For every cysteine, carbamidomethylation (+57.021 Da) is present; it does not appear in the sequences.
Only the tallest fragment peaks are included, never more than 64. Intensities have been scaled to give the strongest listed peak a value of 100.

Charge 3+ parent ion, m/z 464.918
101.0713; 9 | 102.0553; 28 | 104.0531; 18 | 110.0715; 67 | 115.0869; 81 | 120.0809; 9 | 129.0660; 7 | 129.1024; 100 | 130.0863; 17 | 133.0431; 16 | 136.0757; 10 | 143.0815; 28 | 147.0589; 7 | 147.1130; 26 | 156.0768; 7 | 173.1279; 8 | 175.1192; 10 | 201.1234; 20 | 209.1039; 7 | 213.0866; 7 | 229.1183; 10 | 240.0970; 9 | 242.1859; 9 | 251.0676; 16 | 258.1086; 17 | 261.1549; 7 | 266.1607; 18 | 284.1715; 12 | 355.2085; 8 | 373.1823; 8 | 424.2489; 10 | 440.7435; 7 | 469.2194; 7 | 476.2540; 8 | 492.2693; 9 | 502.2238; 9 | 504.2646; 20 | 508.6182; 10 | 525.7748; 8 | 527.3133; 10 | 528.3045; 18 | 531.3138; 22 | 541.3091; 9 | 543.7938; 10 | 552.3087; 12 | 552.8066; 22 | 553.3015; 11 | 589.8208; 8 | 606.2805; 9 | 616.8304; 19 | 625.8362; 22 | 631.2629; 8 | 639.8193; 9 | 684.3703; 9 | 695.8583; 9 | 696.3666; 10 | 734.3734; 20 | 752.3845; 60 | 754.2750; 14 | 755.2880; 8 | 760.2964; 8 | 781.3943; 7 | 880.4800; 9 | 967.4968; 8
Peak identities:
147.1130 y(1) +K
284.1715 y(2) +H
355.2085 y(3) +A
492.2693 y(4) +H
752.3845 y(6) +PY
880.4800 y(7) +K
440.7435 y(7)(2+)
625.8362 y(10)(2+) +EQL
143.0815 b(1) +[Carbamyl]-V
129.1024 y(1)-18
130.0863 y(1)-17
266.1607 y(2)-18
552.8066 y(9)-17(2+)
616.8304 y(10)-18(2+)
115.0869 a(1)
469.2194 internal-PYHA
606.2805 internal-PYHAH
101.0713 imm. Q
102.0553 imm. E
110.0715 imm. H
136.0757 imm. Y
Shortlist: {"[Carbamyl]-VEQLKPYHAHK": "99%"}
Mods: carbamylation on the N-terminus
Chemical formula: C63H97N19O17
Share of listed intensity explained: 55%
Cleavages seen: 7 of 10
From protein: Cytokine-like nuclear factor N-PAC (GLYR1, Q49A26)

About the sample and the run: Source organism: Homo sapiens. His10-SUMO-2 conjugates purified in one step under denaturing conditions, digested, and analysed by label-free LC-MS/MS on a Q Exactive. Experimental condition: strain: U2OS; treatment: untreated; time: 0 h; extract: His10-SUMO-2 conjugate purification (denaturing). Protein cleavage by trypsin. For these spectra the fragmentation method was HCD.